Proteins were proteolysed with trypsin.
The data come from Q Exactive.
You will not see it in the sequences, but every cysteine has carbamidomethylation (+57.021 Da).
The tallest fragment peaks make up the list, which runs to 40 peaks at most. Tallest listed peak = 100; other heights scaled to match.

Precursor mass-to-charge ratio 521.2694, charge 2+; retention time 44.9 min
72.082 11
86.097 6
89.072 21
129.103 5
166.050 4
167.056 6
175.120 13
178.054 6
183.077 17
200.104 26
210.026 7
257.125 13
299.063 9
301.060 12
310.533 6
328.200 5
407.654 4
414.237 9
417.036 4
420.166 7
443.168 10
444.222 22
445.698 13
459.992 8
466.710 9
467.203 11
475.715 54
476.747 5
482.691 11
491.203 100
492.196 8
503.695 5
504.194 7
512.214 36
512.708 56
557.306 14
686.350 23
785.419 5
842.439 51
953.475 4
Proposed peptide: AQGVEIGPDR
Match confidence: 99%
Elemental formula: C43H72N14O16
Monoisotopic mass: 1040.5251 Da
Explained intensity: 33%
Assigned peaks:
immonium V	72.082
immonium L/I	86.097
y(1)	175.120
b(2)-NH3	183.077
b(2)	200.104
b(3)	257.125
y(4)	444.222
y(9)-H2O^2	476.747
y(5)	557.306
y(6)	686.350
y(7)	785.419
y(8)	842.439
y(9)-NH3	953.475